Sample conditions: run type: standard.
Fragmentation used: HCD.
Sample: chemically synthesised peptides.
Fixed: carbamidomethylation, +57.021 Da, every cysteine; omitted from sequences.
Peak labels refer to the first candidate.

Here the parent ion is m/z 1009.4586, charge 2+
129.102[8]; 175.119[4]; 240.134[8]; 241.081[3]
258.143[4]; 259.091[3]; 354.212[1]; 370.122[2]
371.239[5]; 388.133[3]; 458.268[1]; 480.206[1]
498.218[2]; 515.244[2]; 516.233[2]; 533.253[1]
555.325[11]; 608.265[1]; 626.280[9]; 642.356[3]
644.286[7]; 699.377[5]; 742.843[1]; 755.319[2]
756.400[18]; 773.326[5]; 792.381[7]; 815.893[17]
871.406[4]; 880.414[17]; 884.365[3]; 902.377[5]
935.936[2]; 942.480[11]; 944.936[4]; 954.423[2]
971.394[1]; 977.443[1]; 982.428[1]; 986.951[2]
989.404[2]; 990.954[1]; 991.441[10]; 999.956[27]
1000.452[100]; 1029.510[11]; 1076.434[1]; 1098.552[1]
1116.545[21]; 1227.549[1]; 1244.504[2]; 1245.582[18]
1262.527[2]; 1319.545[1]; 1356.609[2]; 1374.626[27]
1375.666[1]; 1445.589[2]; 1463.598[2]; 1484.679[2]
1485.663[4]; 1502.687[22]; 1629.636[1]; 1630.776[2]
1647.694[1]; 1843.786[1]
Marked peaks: 175.119 = y1; 371.239 = y3; 458.268 = y4; 555.325 = y5; 642.356 = y6; 699.377 = y7; 756.400 = y8; 942.480 = y9; 1029.510 = y10; 1116.545 = y11; 1245.582 = y12; 1374.626 = y13; 1502.687 = y14; 1630.776 = y15; 815.893 = y15^2; 880.414 = y16^2; 944.936 = y17^2; 259.091 = b2; 388.133 = b3; 516.233 = b4; 644.286 = b5; 773.326 = b6; 902.377 = b7; 989.404 = b8; 1076.434 = b9; 1262.527 = b10; 1319.545 = b11; 1463.598 = b13; 1647.694 = b15; 1843.786 = b17; 354.212 = y3-17; 1356.609 = y13-18; 1484.679 = y14-18; 1485.663 = y14-17; 742.843 = y14-18^2; 871.406 = y16-18^2; 935.936 = y17-18^2; 241.081 = b2-18; 370.122 = b3-18; 498.218 = b4-18; 626.280 = b5-18; 755.319 = b6-18; 884.365 = b7-18; 971.394 = b8-18; 1244.504 = b10-18; 1445.589 = b13-18; 1000.452 = precursor-18^2; 240.134 = int EK-18; 258.143 = int EK; 515.244 = int EEKQ
Peptide call: EEEKQEESSWGGSPSPVR (confidence 99%)
Theoretical neutral mass: 2016.9025 Da; Precursor neutral mass: 2016.903 Da; Residues whose order the peaks leave open: P16-V17